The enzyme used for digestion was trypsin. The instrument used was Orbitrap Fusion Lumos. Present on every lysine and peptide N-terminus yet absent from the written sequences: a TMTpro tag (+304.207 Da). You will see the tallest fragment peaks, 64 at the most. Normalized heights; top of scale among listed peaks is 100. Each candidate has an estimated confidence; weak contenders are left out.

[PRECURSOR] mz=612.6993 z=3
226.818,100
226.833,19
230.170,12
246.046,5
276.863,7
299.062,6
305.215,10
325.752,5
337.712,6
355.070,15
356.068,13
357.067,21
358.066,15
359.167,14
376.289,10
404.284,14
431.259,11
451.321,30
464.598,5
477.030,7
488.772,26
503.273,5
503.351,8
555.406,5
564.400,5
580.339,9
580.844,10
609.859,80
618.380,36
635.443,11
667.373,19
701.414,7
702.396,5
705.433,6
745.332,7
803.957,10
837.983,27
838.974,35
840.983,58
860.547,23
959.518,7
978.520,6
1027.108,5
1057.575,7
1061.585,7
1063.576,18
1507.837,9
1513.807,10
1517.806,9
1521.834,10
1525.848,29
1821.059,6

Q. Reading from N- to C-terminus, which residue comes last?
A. K, that is, lysine.

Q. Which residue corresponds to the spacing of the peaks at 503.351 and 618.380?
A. Difference 115.029, in line with asparagine (N) with deamidation (residue mass 115.027).

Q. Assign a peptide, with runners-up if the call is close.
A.
* VVN(deam)SRDPQALK - 99%

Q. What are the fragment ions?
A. 305.215 (cleaved tag) | 359.167 (int(N(deam)SR)) | 376.289 (a1) | 404.284 (b1) | 431.259 (b5^2) | 451.321 (y1) | 488.772 (b6^2) | 503.351 (b2) | 564.400 (y2) | 609.859 (y8^2) | 618.380 (b3) | 635.443 (y3) | 667.373 (y9^2) | 860.547 (y5) | 959.518 (b6-NH3)

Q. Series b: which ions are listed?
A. b1, b2, b3, b5 and b6.